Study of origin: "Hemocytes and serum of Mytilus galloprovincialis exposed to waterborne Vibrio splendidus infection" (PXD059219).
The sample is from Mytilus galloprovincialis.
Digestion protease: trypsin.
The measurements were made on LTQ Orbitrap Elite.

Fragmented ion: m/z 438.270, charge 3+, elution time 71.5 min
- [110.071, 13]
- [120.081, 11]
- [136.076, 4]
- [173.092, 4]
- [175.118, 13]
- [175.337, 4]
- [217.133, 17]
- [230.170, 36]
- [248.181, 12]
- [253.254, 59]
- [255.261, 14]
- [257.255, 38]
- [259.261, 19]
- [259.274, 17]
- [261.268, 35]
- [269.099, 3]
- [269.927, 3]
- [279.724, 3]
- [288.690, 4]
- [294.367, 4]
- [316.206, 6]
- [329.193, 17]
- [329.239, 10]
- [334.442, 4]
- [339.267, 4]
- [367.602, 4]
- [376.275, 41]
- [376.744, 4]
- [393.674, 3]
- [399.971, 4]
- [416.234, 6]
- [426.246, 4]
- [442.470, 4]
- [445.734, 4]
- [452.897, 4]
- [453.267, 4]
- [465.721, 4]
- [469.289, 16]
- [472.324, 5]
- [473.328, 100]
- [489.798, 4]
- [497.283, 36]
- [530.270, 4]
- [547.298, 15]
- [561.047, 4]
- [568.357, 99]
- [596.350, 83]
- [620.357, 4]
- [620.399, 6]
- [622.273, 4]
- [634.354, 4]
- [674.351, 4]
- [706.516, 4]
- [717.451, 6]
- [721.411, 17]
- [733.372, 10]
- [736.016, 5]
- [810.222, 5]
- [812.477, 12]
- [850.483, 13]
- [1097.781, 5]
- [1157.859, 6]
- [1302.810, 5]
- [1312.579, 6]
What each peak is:
473.328 y2
568.357 a6
596.350 b6
376.275 y1
230.170 cleaved tag
497.283 b5
329.193 b3
469.289 a5
120.081 imm F
620.399 y3
717.451 y4
426.246 b4
173.092 b2
First choice: ATRPAVPFPK[TMT6plex] 99%
Modifications: a TMT 6/10/11-plex tag on K10
Molecular formula: C59[13C]4H102N15[15N]O14
From protein: Transglutaminase-like domain-containing protein (MGAL_10B086807, A0A8B6H439)
Protein positions: 1203-1212
Neutral mass: 1311.788 Da
Residues the ladder does not order: A1-T2